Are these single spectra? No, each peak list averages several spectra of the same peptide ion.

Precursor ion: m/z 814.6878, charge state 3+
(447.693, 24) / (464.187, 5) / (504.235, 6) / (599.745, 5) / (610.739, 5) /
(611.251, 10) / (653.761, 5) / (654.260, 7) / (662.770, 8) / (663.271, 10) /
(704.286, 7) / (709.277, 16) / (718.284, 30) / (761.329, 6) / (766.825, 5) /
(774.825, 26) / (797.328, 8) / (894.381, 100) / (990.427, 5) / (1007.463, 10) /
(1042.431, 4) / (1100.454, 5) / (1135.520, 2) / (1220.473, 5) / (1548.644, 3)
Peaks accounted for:
464.187 y_3 +C(+57.02)ER
611.251 y_4 +F
797.328 y_5 +W
894.381 y_6 +P
447.693 y_6 2+
1007.463 y_7 +L
504.235 y_7 2+
1135.520 y_8 +Q
1100.454 y_17 2+
1220.473 b_10
610.739 b_10 2+
654.260 b_11 2+ +S
718.284 b_12 2+ +Q
1548.644 b_13 +L
774.825 b_13 2+
1042.431 b_9-H2O
709.277 b_12-H2O 2+
Assignment: ELYSTHEEAC(+57.02)SQLPWFC(+57.02)ER
Posterior probability: 90%
Close rivals: nothing close
Modified residues: carbamidomethylation on C10 and carbamidomethylation on C17 | Molecular formula: C106H152N28O35S2 | Theoretical neutral mass: 2441.0416 Da | Backbone bonds with an ion: 8 of 18 | Order not shown by the fragments: E1-L2, Y3-C10, C17-R19

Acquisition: The sample was obtained from Zea mays. Fragmentation | CID.